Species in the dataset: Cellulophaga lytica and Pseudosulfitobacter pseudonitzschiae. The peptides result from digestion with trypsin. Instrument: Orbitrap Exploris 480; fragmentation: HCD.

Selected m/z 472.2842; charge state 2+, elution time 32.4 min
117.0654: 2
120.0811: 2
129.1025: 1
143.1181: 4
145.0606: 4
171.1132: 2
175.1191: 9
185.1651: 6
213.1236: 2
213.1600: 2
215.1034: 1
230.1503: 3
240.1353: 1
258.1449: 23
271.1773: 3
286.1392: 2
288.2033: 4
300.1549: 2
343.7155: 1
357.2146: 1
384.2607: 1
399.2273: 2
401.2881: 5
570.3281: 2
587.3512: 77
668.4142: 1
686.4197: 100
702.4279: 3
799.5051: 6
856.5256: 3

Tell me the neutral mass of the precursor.
With 1.00728 as the proton mass, (m/z − 1.00728) × 2 = 942.554 Da.

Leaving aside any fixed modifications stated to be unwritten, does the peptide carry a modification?
Modifications to report: none.

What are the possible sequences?
SGIVDALIR - 99%

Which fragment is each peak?
117.0654 [a2]; 143.1181 [int(GI-CO)]; 145.0606 [b2]; 171.1132 [int(GI)]; 175.1191 [y1]; 185.1651 [int(IV-CO)]; 213.1600 [int(IV)]; 215.1034 [int(VD)]; 230.1503 [a3]; 240.1353 [b3-H2O]; 258.1449 [b3]; 271.1773 [y2-NH3]; 286.1392 [int(VDA)]; 288.2033 [y2]; 300.1549 [int(DAL)]; 343.7155 [y6²⁺]; 357.2146 [b4]; 384.2607 [y3-NH3]; 399.2273 [int(IVDA)]; 401.2881 [y3]; 570.3281 [y5-NH3]; 587.3512 [y5]; 668.4142 [y6-H2O]; 686.4197 [y6]; 799.5051 [y7]; 856.5256 [y8]